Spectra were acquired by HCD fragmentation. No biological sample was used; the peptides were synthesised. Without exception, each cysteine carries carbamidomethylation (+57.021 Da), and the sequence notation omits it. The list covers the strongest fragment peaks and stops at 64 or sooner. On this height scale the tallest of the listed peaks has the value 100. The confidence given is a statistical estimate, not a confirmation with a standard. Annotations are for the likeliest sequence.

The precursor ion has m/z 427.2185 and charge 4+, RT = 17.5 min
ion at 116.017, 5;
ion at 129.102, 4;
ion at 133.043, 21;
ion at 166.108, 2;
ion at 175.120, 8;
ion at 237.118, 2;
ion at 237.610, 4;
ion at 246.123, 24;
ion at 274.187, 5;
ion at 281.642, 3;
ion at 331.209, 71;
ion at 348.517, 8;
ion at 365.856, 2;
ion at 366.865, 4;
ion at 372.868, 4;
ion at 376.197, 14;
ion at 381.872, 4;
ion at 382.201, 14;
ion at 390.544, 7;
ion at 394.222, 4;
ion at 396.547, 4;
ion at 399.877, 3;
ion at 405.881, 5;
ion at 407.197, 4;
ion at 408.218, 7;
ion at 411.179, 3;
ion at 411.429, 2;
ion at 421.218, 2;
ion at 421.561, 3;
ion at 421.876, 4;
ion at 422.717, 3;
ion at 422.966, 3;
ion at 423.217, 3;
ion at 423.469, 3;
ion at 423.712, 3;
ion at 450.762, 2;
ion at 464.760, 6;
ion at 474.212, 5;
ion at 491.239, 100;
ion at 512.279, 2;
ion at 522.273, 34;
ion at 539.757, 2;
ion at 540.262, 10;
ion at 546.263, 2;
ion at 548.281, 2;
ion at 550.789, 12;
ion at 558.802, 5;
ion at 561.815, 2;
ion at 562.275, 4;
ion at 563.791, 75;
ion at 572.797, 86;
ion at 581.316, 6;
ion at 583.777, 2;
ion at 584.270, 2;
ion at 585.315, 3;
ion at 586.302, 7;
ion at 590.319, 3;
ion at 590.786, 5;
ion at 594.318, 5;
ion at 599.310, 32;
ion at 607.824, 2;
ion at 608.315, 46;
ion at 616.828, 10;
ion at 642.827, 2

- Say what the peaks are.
  133.04 is immonium C(cam) | 166.11 is y3++ | 175.12 is y1 | 237.61 is y4-NH3++ | 246.12 is y4++ | 274.19 is y2 | 281.64 is y5++ | 331.21 is y3 | 348.52 is b9+++ | 382.20 is b10+++ | 405.88 is b11+++ | 408.22 is b7++ | 422.72 is precursor-H2O++++ | 422.97 is precursor-NH3++++ | 423.22 is precursor-NH3++++ iso1 | 423.47 is precursor-NH3++++ iso2 | 464.76 is b8++ | 474.21 is y4-NH3 | 491.24 is y4 | 522.27 is b9++ | 562.28 is y5 | 563.79 is b10-H2O++ | 572.80 is b10++ | 581.32 is b5 | 599.31 is b11-H2O++ | 608.32 is b11++

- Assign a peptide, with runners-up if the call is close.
  SSLRHPHLDTACGVR
Certainty: 99%